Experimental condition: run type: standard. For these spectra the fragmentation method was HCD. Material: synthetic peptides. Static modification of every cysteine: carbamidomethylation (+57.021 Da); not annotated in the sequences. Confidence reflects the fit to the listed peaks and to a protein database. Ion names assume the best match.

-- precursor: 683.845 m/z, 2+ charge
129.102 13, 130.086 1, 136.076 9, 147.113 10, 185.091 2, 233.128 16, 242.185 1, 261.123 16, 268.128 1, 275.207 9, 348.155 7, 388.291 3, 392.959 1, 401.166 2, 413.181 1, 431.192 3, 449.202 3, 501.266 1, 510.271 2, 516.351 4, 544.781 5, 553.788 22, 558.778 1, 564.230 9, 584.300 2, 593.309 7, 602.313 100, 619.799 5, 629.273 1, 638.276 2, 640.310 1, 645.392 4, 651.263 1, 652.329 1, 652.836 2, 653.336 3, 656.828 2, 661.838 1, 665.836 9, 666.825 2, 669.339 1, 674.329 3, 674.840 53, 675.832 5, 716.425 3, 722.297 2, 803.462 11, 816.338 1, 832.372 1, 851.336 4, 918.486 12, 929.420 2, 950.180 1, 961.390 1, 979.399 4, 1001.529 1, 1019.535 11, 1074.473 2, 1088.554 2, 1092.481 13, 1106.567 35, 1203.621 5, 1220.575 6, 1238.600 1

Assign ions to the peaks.
147.113 (y1), 275.207 (y2), 388.291 (y3), 516.351 (y4), 645.392 (y5), 716.425 (y6), 803.462 (y7), 918.486 (y8), 1019.535 (y9), 510.271 (y9(2+)), 1106.567 (y10), 553.788 (y10(2+)), 1203.621 (y11), 602.313 (y11(2+)), 261.123 (b2), 348.155 (b3), 449.202 (b4), 564.230 (b5), 651.263 (b6), 722.297 (b7), 851.336 (b8), 979.399 (b9), 1092.481 (b10), 1220.575 (b11), 129.102 (y1-H2O), 130.086 (y1-NH3), 1001.529 (y9-H2O), 501.266 (y9-H2O(2+)), 1088.554 (y10-H2O), 544.781 (y10-H2O(2+)), 593.309 (y11-H2O(2+)), 431.192 (b4-H2O), 961.390 (b9-H2O), 1074.473 (b10-H2O), 233.128 (a2), 674.840 (prec-H2O(2+)), 185.091 (int(PS)), 242.185 (int(IK)), 401.166 (int(PSTD)), 136.076 (immonium Y)

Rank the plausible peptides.
1. YPSTDSAEQIKK	99%

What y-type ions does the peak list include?
y1, y2, y3, y4, y5, y6, y7, y8, y9, y10 and y11.

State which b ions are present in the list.
b2, b3, b4, b5, b6, b7, b8, b9, b10 and b11.

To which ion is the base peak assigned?
The ion at m/z 602.313 is y11(2+), corresponding to the last 11 residues (PSTDSAEQIKK), charge 2+.